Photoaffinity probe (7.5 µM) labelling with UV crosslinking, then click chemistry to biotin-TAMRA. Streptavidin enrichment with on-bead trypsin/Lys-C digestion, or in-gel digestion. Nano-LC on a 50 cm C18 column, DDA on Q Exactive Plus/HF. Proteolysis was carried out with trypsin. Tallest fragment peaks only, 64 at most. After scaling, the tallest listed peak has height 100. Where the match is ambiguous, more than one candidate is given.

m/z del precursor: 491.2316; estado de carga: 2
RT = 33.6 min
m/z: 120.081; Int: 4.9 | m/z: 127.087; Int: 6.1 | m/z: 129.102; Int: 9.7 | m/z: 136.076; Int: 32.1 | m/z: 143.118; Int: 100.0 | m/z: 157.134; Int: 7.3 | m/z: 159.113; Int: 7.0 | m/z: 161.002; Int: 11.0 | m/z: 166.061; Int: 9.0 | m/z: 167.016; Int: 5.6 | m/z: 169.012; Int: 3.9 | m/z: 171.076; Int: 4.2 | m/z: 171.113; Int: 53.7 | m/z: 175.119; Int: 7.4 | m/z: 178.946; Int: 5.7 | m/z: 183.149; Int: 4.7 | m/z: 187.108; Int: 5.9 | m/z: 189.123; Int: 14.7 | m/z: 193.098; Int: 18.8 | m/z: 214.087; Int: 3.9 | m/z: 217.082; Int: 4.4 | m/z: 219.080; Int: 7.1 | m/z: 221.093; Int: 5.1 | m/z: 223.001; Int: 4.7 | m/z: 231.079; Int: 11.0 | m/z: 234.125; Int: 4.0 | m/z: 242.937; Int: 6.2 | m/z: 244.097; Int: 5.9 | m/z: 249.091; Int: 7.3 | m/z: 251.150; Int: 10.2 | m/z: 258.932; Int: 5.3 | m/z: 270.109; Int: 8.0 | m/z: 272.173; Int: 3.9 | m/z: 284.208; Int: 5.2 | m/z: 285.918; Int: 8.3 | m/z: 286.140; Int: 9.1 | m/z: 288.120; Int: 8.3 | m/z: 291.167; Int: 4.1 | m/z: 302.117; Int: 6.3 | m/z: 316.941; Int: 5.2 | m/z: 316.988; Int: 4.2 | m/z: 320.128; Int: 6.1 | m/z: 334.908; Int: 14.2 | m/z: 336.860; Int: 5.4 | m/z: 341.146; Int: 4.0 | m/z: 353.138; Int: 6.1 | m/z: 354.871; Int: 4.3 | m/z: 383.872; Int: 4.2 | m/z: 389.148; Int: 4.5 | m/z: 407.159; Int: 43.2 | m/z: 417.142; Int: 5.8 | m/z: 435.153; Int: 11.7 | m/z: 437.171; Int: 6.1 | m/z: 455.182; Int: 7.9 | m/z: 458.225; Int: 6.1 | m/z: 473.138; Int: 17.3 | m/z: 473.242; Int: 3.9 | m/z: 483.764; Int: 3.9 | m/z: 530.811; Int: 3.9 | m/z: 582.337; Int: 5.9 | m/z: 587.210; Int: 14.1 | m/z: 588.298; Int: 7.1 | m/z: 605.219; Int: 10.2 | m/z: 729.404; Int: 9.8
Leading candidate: AVDTAM(ox)TSVA (0.35)
Identified fragments:
- a_2, 143.118
- b_2, 171.113
- y_2, 189.123
- int. DTA-H2O, 270.109
- b_3, 286.140
- int. DTA, 288.120
- int. TAM(ox)-H2O, 302.117
- int. TAM(ox), 320.128
- int. AM(ox)TS, 407.159
- int. DTAM(ox), 435.153
- b_5, 458.225